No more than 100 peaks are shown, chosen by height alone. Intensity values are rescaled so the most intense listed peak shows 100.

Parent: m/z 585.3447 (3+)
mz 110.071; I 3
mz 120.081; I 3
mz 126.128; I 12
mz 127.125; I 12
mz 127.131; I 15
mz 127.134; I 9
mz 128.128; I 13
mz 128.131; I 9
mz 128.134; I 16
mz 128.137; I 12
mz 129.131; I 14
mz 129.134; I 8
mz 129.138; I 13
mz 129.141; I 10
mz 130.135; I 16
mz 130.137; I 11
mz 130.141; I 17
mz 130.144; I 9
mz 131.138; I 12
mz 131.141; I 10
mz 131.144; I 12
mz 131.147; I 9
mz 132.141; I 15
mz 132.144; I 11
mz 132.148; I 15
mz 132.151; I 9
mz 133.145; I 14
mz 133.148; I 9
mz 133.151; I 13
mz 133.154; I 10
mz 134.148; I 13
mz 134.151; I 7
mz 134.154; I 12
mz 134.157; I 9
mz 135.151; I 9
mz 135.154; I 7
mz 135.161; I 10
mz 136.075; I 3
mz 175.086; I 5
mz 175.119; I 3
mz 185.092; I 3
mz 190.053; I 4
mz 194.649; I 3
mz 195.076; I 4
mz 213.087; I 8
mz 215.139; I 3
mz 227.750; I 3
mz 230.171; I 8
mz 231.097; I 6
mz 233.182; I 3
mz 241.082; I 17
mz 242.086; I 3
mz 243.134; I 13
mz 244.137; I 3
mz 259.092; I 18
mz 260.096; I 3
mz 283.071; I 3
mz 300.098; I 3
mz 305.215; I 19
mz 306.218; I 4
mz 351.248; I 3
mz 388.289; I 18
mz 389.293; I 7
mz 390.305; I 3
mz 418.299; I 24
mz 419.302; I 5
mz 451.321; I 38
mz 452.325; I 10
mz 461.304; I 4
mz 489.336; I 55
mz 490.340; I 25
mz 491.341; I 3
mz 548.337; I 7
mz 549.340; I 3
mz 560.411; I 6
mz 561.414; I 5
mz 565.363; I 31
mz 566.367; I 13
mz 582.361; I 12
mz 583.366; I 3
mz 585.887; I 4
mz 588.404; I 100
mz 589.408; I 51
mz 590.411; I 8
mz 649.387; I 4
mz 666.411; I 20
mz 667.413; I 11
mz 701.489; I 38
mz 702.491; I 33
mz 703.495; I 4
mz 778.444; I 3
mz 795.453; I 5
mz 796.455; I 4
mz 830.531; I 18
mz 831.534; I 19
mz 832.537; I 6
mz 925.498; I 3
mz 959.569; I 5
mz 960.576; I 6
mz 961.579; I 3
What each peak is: 451.321 -> y1 +K[TMTpro] | 565.363 -> y2 +N | 666.411 -> y3 +T | 795.453 -> y4 +E | 418.299 -> b1 +[TMTpro]-L | 489.336 -> b2 +A | 588.404 -> b3 +V | 701.489 -> b4 +L | 830.531 -> b5 +E | 959.569 -> b6 +E | 548.337 -> y2-NH3 | 649.387 -> y3-NH3 | 390.305 -> a1 | 560.411 -> a3 | 213.087 -> internal ET-H2O | 215.139 -> internal LE-CO | 231.097 -> internal ET | 241.082 -> internal EE-H2O | 243.134 -> internal LE | 259.092 -> internal EE | 305.215 -> whole tag | 126.128 -> tag reporter | 127.125 -> tag reporter | 127.131 -> tag reporter | 127.134 -> tag reporter | 128.128 -> tag reporter | 128.131 -> tag reporter | 128.134 -> tag reporter | 128.137 -> tag reporter | 129.131 -> tag reporter | 129.134 -> tag reporter | 129.138 -> tag reporter | 129.141 -> tag reporter | 130.135 -> tag reporter | 130.137 -> tag reporter | 130.141 -> tag reporter | 130.144 -> tag reporter | 131.138 -> tag reporter | 131.141 -> tag reporter | 131.144 -> tag reporter | 131.147 -> tag reporter | 132.141 -> tag reporter | 132.144 -> tag reporter | 132.148 -> tag reporter | 132.151 -> tag reporter | 133.145 -> tag reporter | 133.148 -> tag reporter | 133.151 -> tag reporter | 133.154 -> tag reporter | 134.148 -> tag reporter | 134.151 -> tag reporter | 134.154 -> tag reporter | 134.157 -> tag reporter | 135.151 -> tag reporter | 135.154 -> tag reporter | 135.161 -> tag reporter | 242.086 -> internal EE-H2O M+1 | 244.137 -> internal LE M+1 | 260.096 -> internal EE M+1 | 306.218 -> whole tag M+1 | 419.302 -> b1 M+1 | 452.325 -> y1 M+1 | 490.340 -> b2 M+1 | 491.341 -> b2 M+2 | 549.340 -> y2-NH3 M+1 | 566.367 -> y2 M+1 | 589.408 -> b3 M+1 | 590.411 -> b3 M+2 | 667.413 -> y3 M+1 | 702.491 -> b4 M+1 | 703.495 -> b4 M+2 | 796.455 -> y4 M+1 | 831.534 -> b5 M+1 | 832.537 -> b5 M+2
Hits:
- [TMTpro]-LAVLEEETNK[TMTpro] (99%)
Modified residues: a TMTpro tag on the N-terminus and a TMTpro tag on K10 | Monoisotopic mass: 1753.0119 Da | Error: +0.2 ppm | Matched intensity: 90% | Backbone bonds with an ion: 9 of 9 | Protein match: TNF receptor-associated factor 5 (TRAF5, O00463) | Location: 366-375 | Observed mass: 1753.012 Da

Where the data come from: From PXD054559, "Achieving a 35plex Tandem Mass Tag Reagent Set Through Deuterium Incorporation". Sample source (organism): Homo sapiens. Sample conditions: material: cells. Proteolysis was carried out with trypsin. Ions fragmented via HCD.